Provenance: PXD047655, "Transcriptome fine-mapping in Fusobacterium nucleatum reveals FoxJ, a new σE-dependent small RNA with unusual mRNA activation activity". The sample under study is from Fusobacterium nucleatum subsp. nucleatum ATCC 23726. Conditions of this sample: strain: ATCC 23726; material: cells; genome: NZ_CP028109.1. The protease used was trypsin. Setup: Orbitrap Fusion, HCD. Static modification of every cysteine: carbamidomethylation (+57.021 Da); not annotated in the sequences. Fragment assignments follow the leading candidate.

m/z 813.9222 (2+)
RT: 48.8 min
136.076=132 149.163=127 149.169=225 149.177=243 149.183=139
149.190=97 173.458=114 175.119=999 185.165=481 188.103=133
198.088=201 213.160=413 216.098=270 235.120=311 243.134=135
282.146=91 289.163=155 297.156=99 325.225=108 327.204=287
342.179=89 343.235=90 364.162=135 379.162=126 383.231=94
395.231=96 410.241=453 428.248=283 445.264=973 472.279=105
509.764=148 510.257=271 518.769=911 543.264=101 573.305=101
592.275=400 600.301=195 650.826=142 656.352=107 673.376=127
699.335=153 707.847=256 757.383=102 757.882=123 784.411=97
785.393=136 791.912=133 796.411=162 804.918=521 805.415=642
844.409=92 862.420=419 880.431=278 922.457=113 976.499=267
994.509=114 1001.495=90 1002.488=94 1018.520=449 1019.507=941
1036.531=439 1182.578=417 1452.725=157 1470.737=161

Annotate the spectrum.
[(136.076, "imm. Y"), (175.119, "y1"), (185.165, "a2"), (188.103, "internal NT-CO"), (198.088, "internal NT-H2O"), (213.160, "b2"), (216.098, "internal NT"), (235.120, "internal PH"), (243.134, "internal EL"), (327.204, "b3"), (364.162, "internal PHE"), (379.162, "internal NTY"), (410.241, "b4-H2O"), (428.248, "b4"), (445.264, "y4"), (509.764, "y9-H2O 2+"), (510.257, "y9-NH3 2+"), (518.769, "y9 2+"), (543.264, "y5-NH3"), (573.305, "b5-H2O"), (592.275, "internal PHELD"), (600.301, "y10 2+"), (650.826, "y11 2+"), (656.352, "y6-NH3"), (673.376, "y6"), (699.335, "y12-NH3 2+"), (707.847, "y12 2+"), (757.383, "y13 2+"), (757.882, "y13 2+ 13C"), (784.411, "y7-H2O"), (785.393, "y7-NH3"), (804.918, "prec-H2O 2+"), (805.415, "prec-NH3 2+"), (922.457, "y8-NH3"), (1018.520, "y9-H2O"), (1019.507, "y9-NH3"), (1036.531, "y9"), (1182.578, "b10"), (1452.725, "b13")]

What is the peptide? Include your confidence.
LVNTYPHELDGGRR
Est. probability: 0.99

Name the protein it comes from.
ABC transporter, ATP-binding protein (oppF4, D5RBU9), residues 142 to 155.

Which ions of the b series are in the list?
b2, b3, b4, b10 and b13.

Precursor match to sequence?
The m/z calculates to 813.9210, so the error is +1.5 ppm.

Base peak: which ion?
Ion y1 is the peak at m/z 175.119: the last residue (R), charge 1+.